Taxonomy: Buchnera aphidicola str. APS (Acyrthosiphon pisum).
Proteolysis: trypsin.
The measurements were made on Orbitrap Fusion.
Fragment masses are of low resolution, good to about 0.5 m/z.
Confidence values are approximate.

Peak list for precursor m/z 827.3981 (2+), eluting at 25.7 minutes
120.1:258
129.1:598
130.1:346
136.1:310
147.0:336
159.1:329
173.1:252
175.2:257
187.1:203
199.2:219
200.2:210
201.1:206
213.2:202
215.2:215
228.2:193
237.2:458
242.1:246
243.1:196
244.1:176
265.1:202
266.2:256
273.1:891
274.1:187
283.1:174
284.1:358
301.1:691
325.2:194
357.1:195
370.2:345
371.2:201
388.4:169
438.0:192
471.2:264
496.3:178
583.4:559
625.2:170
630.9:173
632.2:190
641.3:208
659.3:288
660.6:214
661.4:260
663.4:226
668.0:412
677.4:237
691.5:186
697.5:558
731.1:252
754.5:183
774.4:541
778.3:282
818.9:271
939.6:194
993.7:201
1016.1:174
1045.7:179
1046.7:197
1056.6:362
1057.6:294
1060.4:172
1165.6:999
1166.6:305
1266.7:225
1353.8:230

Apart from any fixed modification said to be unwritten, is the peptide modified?
Nope.

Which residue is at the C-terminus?
Lysine (K)

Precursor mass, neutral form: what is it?
The calculation (m/z − 1.00728) × 2 returns 1652.782 Da.

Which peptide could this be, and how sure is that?
NWSTPEGHEIDQIK - 99%

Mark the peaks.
{"147.0": "y1", "388.4": "y3", "939.6": "y8", "1165.6": "y10", "583.4": "y10^2+", "1353.8": "y12", "677.4": "y12^2+", "301.1": "b2", "129.1": "y1-H2O", "242.1": "y2-H2O", "283.1": "b2-H2O", "284.1": "b2-NH3", "471.2": "b4-H2O", "273.1": "a2", "370.2": "y3-H2O or b3-H2O", "754.5": "b13^2+ or b7-H2O", "1266.7": "y11 or b11", "159.1": "Imm-W", "1166.6": "y10 isotope"}

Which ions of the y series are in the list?
y1, y3, y8, y10 and y12.